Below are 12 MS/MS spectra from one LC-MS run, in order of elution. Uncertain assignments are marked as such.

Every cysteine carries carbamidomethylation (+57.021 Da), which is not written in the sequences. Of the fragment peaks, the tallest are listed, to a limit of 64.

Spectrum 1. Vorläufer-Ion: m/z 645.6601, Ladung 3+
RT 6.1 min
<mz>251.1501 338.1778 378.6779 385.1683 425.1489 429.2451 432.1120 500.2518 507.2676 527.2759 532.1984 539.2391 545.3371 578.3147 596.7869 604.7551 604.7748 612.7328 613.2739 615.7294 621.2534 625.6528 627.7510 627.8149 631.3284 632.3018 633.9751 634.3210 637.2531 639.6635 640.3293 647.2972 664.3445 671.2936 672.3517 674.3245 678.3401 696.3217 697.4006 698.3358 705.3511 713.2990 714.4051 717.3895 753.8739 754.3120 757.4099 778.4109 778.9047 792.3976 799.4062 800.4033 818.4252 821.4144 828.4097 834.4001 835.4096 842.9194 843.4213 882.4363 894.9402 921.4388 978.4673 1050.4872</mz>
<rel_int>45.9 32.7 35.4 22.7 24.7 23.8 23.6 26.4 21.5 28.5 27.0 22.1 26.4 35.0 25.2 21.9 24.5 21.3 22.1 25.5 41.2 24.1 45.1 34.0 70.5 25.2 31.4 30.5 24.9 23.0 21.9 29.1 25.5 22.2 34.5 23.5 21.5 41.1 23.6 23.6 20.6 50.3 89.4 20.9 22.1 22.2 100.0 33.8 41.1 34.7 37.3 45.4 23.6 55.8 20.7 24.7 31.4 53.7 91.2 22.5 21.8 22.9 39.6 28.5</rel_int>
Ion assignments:
545.3371 y4
757.4099 y6 +PD
799.4062 y14++
842.9194 y15++ +S
251.1501 b2 +HL
338.1778 b3 +S
664.3445 b7
792.3976 b8 +Q
921.4388 b9 +E
1050.4872 b10 +E
894.9402 b16++
429.2451 y3-NH3
627.8149 y10-NH3++
834.4001 y15-NH3++
639.6635 parent-H2O+++
843.4213 y15++ 13C
Leading candidate: HLSPAASQEEKPDVK(carb)QK - fairly confident
Monoisotopic mass: 1933.9858 Da | Mass error: -14.1 ppm

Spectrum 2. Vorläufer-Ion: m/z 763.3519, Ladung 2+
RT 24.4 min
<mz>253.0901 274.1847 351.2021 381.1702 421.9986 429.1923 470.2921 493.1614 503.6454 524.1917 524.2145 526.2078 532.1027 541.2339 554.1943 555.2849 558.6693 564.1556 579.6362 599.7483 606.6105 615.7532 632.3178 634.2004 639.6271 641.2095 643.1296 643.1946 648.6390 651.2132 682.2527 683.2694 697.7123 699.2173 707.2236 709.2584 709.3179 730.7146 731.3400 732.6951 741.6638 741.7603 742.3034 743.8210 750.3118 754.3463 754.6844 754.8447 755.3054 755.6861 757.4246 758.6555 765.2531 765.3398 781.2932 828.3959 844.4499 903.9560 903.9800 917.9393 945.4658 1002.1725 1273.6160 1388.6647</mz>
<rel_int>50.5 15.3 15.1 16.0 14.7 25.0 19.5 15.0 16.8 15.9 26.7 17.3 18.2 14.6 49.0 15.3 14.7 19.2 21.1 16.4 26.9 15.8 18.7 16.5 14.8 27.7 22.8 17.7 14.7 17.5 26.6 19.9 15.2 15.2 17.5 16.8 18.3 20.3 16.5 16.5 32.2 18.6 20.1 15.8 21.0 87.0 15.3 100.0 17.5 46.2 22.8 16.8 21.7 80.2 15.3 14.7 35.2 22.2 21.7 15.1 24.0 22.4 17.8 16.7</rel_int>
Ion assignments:
274.1847 y2 +VR
757.4246 y6
844.4499 y7 +S
1273.6160 y10 +WDQ
253.0901 b2 +HD
554.1943 b4 +WD
682.2527 b5 +Q
754.3463 parent-H2O++
754.8447 parent-NH3++
Leading candidate: HDWDQSNQLQVR - confident
Monoisotopic mass: 1524.7070 Da | Mass error: -11.6 ppm

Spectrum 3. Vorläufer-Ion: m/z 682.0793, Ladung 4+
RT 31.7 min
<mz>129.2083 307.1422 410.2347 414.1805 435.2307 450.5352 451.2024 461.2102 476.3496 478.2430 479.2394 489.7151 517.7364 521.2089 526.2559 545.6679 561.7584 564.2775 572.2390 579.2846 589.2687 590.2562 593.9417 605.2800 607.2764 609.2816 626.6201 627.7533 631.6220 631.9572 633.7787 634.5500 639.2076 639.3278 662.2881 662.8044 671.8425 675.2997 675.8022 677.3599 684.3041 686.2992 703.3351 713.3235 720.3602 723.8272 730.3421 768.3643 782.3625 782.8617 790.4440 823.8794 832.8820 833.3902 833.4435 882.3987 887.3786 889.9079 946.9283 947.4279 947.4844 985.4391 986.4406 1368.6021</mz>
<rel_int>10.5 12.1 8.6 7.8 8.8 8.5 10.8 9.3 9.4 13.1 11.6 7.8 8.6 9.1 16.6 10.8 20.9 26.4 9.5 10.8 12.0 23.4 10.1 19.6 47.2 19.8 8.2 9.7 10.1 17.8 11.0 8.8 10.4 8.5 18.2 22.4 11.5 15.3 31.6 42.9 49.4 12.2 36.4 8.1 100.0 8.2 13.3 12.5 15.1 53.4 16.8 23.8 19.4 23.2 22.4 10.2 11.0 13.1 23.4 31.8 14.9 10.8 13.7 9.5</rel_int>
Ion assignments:
307.1422 y2 +CK
478.2430 y3 +K(carb)
607.2764 y4 +E
720.3602 y5 +L
833.4435 y6 +L
947.4844 y7 +N
686.2992 b5
985.4391 b8 +EAV
561.7584 b9++ +H
633.7787 b11++ +SG
684.3041 b12++ +T
782.3625 b14++ +PV
832.8820 b15++ +T
889.9079 b16++ +N
946.9283 b17++ +N
631.6220 b17+++
461.2102 y3-NH3
589.2687 y4-H2O
590.2562 y4-NH3
703.3351 y5-NH3
675.2997 b12-H2O++
723.8272 b13-H2O++
823.8794 b15-H2O++
526.2559 int. PVTNN
631.9572 b17+++ 13C
833.3902 b15++ 13C
947.4279 b17++ 13C
Leading candidate: LCQHFEAVHSGTPVTNNLLEK(carb)CK - tentative / LCQHFEAVHSGTPVTNNLLEKCK(carb) - doubtful
Same sequence; the site is what is uncertain.

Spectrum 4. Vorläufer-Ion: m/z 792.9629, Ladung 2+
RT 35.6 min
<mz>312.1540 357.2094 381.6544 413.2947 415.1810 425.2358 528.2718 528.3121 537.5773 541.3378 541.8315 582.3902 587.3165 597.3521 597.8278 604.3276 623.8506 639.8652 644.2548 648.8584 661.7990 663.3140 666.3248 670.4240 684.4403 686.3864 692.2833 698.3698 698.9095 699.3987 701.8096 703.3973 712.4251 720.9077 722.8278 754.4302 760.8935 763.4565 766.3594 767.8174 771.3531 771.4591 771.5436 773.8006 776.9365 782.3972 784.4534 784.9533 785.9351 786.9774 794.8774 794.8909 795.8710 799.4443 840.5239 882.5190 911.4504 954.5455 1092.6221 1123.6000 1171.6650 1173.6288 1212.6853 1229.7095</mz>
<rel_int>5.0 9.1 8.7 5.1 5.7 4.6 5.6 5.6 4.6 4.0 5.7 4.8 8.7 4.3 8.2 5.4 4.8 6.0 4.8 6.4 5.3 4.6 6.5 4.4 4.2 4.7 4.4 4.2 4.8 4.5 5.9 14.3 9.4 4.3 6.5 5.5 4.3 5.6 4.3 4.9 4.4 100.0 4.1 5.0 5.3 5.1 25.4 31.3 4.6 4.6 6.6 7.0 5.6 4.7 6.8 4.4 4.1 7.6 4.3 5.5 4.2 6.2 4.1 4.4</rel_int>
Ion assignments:
703.3973 y6
1173.6288 y10
587.3165 y10++
541.3378 b5
712.4251 b6 +K(carb)
882.5190 b8 +GI
357.2094 y3-NH3
799.4443 y7-NH3
1092.6221 b10-H2O
597.3521 b11-H2O++
597.8278 b11-NH3++
784.4534 parent-NH3++
784.9533 parent-NH3++ 13C
Leading candidate: KLAVEK(carb)GIDLTQVK - doubtful

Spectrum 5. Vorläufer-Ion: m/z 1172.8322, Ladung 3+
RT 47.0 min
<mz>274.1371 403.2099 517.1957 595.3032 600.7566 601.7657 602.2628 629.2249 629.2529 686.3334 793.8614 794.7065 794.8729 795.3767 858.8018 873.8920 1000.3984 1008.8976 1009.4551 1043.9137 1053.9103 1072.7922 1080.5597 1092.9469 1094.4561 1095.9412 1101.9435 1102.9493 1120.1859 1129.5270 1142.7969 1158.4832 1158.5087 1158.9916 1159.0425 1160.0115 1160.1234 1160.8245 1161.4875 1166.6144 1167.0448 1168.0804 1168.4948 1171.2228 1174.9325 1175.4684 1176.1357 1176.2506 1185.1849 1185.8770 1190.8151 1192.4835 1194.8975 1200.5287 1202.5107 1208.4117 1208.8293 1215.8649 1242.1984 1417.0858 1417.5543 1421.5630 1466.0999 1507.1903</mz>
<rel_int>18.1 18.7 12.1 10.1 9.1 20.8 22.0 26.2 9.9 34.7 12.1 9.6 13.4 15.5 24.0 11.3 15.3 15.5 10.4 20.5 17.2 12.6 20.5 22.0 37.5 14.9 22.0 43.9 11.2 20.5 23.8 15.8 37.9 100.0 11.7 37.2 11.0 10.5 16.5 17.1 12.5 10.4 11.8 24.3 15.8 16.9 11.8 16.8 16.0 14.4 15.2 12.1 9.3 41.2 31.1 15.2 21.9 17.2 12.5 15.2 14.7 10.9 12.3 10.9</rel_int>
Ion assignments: no assignments
Leading candidate: not identified

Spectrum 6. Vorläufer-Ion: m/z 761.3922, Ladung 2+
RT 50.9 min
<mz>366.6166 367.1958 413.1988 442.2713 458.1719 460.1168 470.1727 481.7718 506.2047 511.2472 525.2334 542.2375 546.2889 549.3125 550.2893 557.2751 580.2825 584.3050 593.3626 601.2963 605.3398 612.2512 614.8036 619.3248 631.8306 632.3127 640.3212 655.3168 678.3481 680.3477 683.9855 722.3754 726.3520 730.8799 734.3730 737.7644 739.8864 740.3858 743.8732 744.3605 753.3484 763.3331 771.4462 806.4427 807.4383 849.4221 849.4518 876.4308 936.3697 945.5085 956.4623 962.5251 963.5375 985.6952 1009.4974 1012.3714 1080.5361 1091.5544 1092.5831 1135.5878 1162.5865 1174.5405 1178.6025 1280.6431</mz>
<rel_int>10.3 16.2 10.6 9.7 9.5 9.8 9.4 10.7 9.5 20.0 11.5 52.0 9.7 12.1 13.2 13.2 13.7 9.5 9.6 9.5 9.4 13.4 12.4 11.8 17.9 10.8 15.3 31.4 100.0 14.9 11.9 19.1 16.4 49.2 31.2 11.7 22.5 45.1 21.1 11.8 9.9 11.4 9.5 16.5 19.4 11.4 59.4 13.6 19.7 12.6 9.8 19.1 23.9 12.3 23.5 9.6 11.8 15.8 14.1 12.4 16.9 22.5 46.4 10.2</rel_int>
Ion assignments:
549.3125 y4
678.3481 y5 +E
849.4518 y6 +K(carb)
962.5251 y7 +L
481.7718 y7++
1091.5544 y8 +E
546.2889 y8++
1178.6025 y9 +S
640.3212 y10++ +T
945.5085 y7-NH3
631.8306 y10-NH3++
413.1988 b4-H2O
542.2375 b5-H2O
655.3168 b6-H2O
956.4623 b8-NH3
Leading candidate: ELTSELK(carb)ENFIR - fairly confident
Monoisotopic mass: 1520.7835 Da | Mass error: -8.9 ppm

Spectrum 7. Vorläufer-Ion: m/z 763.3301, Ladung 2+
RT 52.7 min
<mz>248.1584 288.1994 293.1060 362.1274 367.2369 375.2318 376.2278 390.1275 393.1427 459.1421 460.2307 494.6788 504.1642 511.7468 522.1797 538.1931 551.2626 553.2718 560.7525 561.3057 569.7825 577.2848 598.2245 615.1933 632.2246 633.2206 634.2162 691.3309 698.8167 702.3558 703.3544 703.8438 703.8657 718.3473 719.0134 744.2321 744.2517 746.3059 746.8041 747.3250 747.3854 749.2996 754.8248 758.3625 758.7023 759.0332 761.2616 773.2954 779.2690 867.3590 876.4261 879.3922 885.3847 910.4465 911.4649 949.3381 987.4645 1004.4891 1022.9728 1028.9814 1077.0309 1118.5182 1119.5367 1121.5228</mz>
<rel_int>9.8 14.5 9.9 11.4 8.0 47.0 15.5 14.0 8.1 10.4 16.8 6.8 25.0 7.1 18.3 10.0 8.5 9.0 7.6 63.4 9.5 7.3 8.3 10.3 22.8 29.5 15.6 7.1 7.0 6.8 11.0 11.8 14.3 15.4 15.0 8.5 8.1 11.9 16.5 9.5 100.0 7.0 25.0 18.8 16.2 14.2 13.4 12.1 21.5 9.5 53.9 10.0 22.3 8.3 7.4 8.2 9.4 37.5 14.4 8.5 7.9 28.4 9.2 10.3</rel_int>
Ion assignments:
288.1994 y2 +LR
375.2318 y3 +S
561.3057 y4 +W
747.3854 y5 +W
876.4261 y6 +E
1004.4891 y7 +Q
1118.5182 y8 +N
698.8167 y10++ +N(deam)Y
522.1797 b4
779.2690 b6 +QE
987.4645 y7-NH3
551.2626 y8-NH3++
390.1275 b3-H2O
504.1642 b4-H2O
632.2246 b5-H2O
633.2206 b5-NH3
761.2616 b6-H2O
754.8248 parent-NH3++
Leading candidate: EN(deam)YNQEWWSLR - fairly confident
Monoisotopic mass: 1524.6634 Da | Mass error: -11.6 ppm

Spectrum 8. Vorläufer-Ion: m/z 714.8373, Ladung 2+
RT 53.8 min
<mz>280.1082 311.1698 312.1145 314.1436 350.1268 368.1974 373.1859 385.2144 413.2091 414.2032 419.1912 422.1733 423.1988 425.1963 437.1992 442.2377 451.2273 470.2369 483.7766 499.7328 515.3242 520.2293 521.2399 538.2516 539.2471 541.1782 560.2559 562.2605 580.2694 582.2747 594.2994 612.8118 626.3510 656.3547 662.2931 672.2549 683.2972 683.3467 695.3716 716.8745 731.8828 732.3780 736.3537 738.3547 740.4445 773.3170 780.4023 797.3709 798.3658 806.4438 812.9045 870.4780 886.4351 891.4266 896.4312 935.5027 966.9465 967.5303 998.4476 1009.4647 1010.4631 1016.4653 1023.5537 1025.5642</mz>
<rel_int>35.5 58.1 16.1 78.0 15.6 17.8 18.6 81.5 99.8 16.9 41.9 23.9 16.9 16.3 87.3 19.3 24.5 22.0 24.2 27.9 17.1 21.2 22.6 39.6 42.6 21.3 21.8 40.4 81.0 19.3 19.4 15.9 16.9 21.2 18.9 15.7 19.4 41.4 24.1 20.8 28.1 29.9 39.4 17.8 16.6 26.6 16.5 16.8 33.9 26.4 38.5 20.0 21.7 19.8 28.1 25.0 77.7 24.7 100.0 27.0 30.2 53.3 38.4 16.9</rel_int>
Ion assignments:
437.1992 y4
538.2516 y5 +T
1016.4653 y9
314.1436 b5
413.2091 b6 +V
891.4266 b10
419.1912 y4-H2O
520.2293 y5-H2O
683.2972 y6-H2O
998.4476 y9-H2O
385.2144 a6
580.2694 int. PAFYT
Leading candidate: AGGAGVPAFYTPTGY - leaning

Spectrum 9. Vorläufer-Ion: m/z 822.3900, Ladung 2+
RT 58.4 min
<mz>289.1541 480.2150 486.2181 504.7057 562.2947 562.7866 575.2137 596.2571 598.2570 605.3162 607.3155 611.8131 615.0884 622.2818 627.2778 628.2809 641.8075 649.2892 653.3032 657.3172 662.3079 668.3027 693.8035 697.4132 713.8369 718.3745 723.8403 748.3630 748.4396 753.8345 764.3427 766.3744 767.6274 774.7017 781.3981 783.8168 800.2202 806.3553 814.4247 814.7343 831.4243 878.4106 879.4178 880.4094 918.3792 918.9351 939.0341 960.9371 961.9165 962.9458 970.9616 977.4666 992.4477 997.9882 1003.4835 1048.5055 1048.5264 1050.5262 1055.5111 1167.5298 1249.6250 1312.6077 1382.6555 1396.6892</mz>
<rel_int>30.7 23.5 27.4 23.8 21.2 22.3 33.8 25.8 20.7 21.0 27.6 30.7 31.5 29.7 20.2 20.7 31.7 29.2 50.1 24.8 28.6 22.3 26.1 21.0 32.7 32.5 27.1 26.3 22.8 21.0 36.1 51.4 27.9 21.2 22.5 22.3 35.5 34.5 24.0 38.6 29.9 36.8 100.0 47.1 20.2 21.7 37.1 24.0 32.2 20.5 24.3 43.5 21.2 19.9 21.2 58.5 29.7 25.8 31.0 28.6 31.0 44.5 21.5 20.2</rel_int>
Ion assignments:
605.3162 y4
878.4106 y7 +GSE
977.4666 y8 +V
1048.5264 y9 +A
1312.6077 y11 +YT
766.3744 b7
713.8369 y12-NH3++
649.2892 b6-H2O
748.3630 b7-H2O
Leading candidate: TVMYTAVGSEWRPF - fairly confident
Monoisotopic mass: 1642.7814 Da | Mass error: -9.7 ppm

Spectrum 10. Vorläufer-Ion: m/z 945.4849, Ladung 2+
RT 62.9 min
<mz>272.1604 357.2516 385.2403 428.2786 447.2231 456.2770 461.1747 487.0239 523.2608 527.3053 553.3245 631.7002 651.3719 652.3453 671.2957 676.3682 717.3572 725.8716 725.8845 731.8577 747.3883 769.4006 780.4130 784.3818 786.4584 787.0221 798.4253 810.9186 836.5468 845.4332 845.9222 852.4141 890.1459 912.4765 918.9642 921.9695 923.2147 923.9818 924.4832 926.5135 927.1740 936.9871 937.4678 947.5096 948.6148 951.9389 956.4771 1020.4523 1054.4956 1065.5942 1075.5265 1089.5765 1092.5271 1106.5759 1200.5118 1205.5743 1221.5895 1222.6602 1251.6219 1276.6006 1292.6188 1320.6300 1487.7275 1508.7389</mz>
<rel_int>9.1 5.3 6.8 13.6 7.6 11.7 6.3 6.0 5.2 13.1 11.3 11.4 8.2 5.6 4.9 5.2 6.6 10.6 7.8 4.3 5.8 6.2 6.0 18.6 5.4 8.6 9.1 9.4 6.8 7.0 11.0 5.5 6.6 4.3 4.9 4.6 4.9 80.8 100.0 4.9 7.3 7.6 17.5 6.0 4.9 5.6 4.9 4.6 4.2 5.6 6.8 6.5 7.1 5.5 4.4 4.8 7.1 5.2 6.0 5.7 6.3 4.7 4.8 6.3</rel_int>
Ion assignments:
671.2957 y5
784.3818 y6 +L
1092.5271 y8 +HK(carb)
1221.5895 y9 +E
1292.6188 y10 +A
845.4332 y15++
272.1604 b3 +SLA
385.2403 b4 +L
456.2770 b5 +A
527.3053 b6 +A
798.4253 b9 +AAE
1106.5759 b11 +HK(carb)
937.4678 y7-H2O
1075.5265 y8-NH3
1487.7275 y13-H2O
651.3719 b8-H2O
780.4130 b9-H2O
1089.5765 b11-NH3
936.9871 parent-NH3++
Leading candidate: SLALAAAAEHK(carb)LETMYK - tentative

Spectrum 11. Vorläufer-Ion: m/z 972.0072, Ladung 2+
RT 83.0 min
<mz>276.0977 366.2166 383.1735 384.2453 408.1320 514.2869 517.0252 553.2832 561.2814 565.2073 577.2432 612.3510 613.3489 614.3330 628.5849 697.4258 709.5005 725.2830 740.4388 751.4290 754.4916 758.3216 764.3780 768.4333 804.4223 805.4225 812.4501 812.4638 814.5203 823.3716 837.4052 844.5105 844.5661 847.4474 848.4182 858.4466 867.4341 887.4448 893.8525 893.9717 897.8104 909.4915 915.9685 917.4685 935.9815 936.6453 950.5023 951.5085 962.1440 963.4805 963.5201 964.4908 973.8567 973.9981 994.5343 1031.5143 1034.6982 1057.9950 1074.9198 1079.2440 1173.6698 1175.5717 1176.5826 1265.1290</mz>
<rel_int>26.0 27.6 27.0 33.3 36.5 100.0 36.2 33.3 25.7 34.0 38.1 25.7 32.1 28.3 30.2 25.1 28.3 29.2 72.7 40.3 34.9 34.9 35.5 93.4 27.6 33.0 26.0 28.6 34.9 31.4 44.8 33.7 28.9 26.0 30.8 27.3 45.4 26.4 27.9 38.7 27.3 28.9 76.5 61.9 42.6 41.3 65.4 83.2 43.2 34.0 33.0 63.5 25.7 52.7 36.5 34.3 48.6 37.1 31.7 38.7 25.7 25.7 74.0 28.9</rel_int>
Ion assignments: no assignments
Leading candidate: no peptide assigned

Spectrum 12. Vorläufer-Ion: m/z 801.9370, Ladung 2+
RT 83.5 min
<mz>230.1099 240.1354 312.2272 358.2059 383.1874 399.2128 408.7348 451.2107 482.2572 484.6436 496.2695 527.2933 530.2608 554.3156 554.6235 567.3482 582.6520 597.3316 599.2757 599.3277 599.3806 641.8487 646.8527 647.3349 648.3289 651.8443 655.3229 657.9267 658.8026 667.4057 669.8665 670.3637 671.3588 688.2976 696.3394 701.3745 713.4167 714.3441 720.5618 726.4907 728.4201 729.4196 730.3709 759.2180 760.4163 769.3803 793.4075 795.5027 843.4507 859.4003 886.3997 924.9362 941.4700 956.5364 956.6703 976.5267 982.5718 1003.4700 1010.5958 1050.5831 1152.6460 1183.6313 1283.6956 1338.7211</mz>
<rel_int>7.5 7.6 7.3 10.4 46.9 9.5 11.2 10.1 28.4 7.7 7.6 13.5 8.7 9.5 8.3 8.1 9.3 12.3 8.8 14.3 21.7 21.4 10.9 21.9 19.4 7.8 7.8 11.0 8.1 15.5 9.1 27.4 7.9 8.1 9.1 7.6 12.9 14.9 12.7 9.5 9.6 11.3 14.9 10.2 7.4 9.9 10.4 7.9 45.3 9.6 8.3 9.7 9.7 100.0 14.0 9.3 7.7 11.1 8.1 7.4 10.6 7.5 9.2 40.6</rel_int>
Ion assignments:
451.2107 y4
647.3349 y6 +PV
760.4163 y7 +L
730.3709 b6
843.4507 b7 +L
956.5364 b8 +L
527.2933 b9++ +P
1152.6460 b10 +V
1338.7211 b12 +EG
669.8665 b12++
793.4075 parent-NH3++
383.1874 int. PVEG
482.2572 int. PVEGV
Leading candidate: DLEKPFLLPVEGVF - leaning

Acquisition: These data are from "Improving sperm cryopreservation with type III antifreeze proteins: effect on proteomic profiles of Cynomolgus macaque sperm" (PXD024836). The sample: organism: Macaca fascicularis; material: sperm. Digested with trypsin. The instrument in this experiment was timsTOF Pro.